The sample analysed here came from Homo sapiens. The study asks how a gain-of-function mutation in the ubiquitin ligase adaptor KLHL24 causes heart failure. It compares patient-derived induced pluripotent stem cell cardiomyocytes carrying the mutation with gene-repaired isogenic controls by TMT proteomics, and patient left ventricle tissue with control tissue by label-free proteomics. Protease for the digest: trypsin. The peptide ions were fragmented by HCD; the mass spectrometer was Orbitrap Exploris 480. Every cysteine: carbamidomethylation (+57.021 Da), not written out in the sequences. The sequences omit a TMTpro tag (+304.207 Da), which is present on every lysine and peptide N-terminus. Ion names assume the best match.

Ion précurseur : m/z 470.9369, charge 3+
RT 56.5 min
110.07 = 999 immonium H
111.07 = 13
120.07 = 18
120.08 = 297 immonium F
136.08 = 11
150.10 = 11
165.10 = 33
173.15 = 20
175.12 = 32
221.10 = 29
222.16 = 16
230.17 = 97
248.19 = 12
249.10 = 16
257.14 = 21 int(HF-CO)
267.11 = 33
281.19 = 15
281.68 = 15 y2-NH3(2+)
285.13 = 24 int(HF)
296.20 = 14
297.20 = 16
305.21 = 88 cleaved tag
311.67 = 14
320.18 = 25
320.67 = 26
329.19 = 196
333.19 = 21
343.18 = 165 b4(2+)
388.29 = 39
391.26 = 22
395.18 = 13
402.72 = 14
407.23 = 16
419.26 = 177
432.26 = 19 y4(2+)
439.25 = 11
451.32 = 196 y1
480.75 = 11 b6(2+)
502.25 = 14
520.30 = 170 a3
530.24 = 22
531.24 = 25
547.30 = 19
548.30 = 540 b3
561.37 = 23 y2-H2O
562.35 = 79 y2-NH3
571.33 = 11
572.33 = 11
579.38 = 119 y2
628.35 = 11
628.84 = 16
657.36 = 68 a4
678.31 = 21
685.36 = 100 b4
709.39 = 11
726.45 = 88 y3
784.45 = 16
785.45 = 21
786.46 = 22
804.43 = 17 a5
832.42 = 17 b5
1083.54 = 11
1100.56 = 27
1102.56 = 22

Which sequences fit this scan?
DGAHFQK
Conf.: 90%

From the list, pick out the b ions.
b3, b4, b5 and b6.